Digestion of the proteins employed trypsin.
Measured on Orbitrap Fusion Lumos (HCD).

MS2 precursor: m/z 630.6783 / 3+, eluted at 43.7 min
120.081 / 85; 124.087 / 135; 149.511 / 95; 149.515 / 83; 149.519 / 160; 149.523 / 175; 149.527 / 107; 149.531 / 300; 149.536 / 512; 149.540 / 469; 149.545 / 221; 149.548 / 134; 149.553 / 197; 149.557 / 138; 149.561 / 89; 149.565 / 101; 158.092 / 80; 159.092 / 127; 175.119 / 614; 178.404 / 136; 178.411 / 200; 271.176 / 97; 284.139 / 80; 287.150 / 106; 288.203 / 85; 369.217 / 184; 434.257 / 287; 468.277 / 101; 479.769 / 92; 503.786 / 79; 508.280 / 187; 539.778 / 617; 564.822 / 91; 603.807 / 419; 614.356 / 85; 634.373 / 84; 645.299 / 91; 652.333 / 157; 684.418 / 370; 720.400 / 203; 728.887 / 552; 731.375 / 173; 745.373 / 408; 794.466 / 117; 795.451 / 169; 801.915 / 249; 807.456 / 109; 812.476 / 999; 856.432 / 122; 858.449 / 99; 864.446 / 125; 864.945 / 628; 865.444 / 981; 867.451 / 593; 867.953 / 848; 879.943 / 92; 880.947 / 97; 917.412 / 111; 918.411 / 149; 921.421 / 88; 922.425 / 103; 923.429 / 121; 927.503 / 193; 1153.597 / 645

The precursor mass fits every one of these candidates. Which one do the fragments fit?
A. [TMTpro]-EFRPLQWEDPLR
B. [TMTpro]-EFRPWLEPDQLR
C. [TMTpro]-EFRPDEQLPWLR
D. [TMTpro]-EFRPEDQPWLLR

D: [TMTpro]-EFRPEDQPWLLR.

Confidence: near certain
Peak assignments:
175.12 → y1
288.20 → y2
684.42 → y5
812.48 → y6
927.50 → y7
1153.60 → y9
728.89 → y11^2
434.26 → b1
369.22 → b3^2
539.78 → b6^2
603.81 → b7^2
652.33 → b8^2
745.37 → b9^2
801.92 → b10^2
858.45 → b11^2
158.09 → y1-NH3
271.18 → y2-NH3
795.45 → y6-NH3
720.40 → b3-NH3
284.14 → PW internal
120.08 → F immonium
159.09 → W immonium